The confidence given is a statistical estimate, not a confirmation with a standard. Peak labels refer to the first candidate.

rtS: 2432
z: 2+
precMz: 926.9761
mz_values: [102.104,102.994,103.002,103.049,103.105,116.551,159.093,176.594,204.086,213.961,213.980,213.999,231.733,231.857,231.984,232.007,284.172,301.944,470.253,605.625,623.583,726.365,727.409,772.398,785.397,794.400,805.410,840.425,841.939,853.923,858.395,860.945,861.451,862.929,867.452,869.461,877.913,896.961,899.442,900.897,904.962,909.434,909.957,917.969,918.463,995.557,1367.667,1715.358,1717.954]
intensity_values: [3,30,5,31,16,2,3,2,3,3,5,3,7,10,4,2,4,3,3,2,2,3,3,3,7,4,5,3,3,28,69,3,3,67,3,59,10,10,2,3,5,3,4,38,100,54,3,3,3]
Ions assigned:
  284.17 y2 +HK
  470.25 y3 +W
  726.37 y6 +NAA
  995.56 y8 +IR
  869.46 y14++
  858.40 b7
  785.40 b13++
  853.92 b14++ +H
  860.95 y14-NH3++
  917.97 parent-H2O++
  918.46 parent-NH3++
  159.09 W immonium
  861.45 y14-NH3++ iso1
Likeliest peptide: DLQTREDIRNAAWHK, highly likely, 90%
Modifications: none; Calculated mass: 1851.9340 Da; Mass error: +2.0 ppm; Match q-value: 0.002; Species: Mus musculus; Order not shown by the fragments: L2-D7, I8-R9, N10-A12

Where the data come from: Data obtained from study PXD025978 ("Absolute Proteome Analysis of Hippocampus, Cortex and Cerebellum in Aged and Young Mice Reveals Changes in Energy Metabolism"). The sample material stems from Mus musculus. Sample conditions: strain: C57BL/10J; extract: SDS lysate, MED FASP LysC and trypsin digest. Peptides were produced with trypsin as the protease. Measured on Q Exactive HF (HCD).